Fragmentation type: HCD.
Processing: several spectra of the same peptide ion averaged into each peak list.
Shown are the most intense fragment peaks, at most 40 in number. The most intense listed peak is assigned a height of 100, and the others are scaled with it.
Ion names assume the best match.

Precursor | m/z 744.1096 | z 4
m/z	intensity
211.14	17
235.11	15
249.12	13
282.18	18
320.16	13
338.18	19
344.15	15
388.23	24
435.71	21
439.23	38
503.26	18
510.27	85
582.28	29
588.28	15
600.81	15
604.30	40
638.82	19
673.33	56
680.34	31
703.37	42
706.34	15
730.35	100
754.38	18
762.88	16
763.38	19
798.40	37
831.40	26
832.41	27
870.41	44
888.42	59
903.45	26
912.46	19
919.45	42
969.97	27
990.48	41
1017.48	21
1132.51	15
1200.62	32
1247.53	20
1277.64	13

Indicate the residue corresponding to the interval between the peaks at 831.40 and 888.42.
With a residue mass of 57.02, glycine (G) matches the gap of 57.02.

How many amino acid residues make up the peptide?
Peptide length = 26 residues.

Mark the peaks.
338.18 y2 +YR | 439.23 y3 +T | 510.27 y4 +A | 673.33 y5 +Y | 730.35 y6 +G | 831.40 y7 +T | 888.42 y8 +G | 912.46 b8 | 582.28 b10(2+) +HN | 638.82 b11(2+) +I | 762.88 b13(2+) +TF | 798.40 b14(2+) +A | 969.97 b17(2+) +LDD | 870.41 y8-18 | 435.71 y8-18(2+) | 1017.48 y9-18 | 1132.51 y10-18 | 1247.53 y11-18 | 680.34 b12-18(2+) | 754.38 b13-17(2+) | 903.45 b16-18(2+) | 235.11 int YA | 249.12 int TF | 320.16 int TFA | 344.15 int LDD | 763.38 b13(2+) isotope | 832.41 y7 isotope

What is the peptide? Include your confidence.
AIFDSLHQHNITFALDDFGTGYATYR
Estimated confidence: secure, 99%
Other candidates: none

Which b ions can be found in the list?
b8, b10, b11, b13, b14 and b17.